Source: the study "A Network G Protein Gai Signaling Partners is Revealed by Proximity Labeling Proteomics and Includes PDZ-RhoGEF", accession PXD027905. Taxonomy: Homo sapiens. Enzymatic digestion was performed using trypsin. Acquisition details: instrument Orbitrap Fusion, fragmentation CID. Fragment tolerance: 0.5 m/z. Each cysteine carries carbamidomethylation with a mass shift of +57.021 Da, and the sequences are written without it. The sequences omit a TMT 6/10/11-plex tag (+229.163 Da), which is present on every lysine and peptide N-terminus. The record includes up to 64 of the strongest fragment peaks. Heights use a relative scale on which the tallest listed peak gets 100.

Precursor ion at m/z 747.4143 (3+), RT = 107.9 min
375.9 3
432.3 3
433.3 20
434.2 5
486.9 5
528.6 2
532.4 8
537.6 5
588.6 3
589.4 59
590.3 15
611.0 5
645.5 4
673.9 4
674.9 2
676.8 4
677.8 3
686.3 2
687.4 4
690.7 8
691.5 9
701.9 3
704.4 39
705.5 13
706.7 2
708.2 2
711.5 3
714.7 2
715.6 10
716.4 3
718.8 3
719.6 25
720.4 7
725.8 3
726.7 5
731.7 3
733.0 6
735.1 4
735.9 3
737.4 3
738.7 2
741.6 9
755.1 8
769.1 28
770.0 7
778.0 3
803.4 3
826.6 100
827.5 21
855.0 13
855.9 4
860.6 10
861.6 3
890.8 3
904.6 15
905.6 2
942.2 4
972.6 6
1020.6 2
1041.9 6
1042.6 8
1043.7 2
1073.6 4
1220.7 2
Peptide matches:
1) QRPYVVTFCGVN(deam)GVGK | 99%
Explained intensity: 69%; Bond coverage: 10 of 15; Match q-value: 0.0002; Source protein: Signal recognition particle receptor subunit alpha (SRPRA, P08240); Organism: Homo sapiens; Measured neutral mass: 2239.221 Da; Residues the ladder does not order: R2-V6, G15-K16
Peak identities:
375.9 3 ?
432.3 3 ?
433.3 20 y2
434.2 5 y2 M+1
486.9 5 ?
528.6 2 ?
532.4 8 y3
537.6 5 ?
588.6 3 ?
589.4 59 y4
590.3 15 y4 M+1
611.0 5 b8 2+
645.5 4 ?
673.9 4 ?
674.9 2 ?
676.8 4 ?
677.8 3 ?
686.3 2 ?
687.4 4 y5-NH3
690.7 8 b9 2+
691.5 9 ?
701.9 3 ?
704.4 39 y5
705.5 13 y5 M+1
706.7 2 ?
708.2 2 ?
711.5 3 ?
714.7 2 ?
715.6 10 ?
716.4 3 ?
718.8 3 ?
719.6 25 b10 2+
720.4 7 ?
725.8 3 ?
726.7 5 ?
731.7 3 ?
733.0 6 ?
735.1 4 ?
735.9 3 ?
737.4 3 ?
738.7 2 ?
741.6 9 prec-H2O 3+
755.1 8 ?
769.1 28 b11 2+
770.0 7 ?
778.0 3 ?
803.4 3 y6
826.6 100 b12 2+
827.5 21 ?
855.0 13 b13 2+ or y14-H2O 2+
855.9 4 ?
860.6 10 y7
861.6 3 y7 M+1
890.8 3 ?
904.6 15 b14 2+
905.6 2 ?
942.2 4 y15 2+
972.6 6 b6
1020.6 2 y8
1041.9 6 ?
1042.6 8 ?
1043.7 2 ?
1073.6 4 b7
1220.7 2 b8